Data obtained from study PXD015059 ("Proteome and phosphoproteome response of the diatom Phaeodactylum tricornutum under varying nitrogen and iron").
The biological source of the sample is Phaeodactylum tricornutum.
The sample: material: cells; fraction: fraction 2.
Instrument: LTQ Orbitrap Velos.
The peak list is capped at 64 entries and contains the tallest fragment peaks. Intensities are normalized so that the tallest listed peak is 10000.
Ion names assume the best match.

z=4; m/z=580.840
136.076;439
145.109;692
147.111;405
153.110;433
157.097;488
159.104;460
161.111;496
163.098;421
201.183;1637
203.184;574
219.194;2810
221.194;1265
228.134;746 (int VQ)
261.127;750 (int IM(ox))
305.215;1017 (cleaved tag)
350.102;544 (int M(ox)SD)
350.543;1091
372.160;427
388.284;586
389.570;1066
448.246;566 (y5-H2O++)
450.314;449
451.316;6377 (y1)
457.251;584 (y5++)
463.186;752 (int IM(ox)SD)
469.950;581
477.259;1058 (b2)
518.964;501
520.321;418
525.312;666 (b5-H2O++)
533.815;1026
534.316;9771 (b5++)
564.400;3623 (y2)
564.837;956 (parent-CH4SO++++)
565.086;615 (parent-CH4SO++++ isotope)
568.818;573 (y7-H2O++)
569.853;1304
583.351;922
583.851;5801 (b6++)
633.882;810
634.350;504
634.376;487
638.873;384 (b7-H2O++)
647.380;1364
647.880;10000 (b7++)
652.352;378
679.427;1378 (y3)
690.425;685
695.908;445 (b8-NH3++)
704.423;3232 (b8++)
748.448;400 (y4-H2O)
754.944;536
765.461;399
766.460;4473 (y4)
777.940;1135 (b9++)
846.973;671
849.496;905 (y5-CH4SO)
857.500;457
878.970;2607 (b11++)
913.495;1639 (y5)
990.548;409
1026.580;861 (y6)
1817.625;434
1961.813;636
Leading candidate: (itraq8)-GDGTK(itraq8)VQIM(ox)SDLK(itraq8), 0.99
Calculated mass: 2319.3236 Da